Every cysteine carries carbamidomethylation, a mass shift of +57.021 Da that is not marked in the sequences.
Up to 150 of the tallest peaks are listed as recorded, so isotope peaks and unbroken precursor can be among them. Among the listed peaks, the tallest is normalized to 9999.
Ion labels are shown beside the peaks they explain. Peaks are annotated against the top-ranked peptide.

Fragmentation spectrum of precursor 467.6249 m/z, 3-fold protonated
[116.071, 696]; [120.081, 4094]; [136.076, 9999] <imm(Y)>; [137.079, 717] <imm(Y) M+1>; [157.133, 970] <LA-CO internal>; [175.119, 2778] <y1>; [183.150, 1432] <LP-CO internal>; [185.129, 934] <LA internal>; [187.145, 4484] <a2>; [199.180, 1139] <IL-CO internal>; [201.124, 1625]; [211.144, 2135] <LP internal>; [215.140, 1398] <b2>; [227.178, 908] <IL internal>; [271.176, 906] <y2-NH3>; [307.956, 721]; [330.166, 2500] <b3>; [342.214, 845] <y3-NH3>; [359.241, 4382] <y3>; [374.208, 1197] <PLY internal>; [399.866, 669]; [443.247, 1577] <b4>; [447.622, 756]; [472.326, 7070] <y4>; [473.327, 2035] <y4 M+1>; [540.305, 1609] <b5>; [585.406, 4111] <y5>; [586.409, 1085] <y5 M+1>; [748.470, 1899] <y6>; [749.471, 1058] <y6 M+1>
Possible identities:
  TLDLPLYILAIR (near certain, 99%)
Modified residues: none; Formula: C67H113N15O17; Calculated monoisotopic mass: 1399.8439 Da; Backbone bonds with an ion: 9 of 11; Residues whose order the peaks leave open: T1-L2, A10-I11

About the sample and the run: The sample was digested using trypsin. Peptide fragmentation: HCD.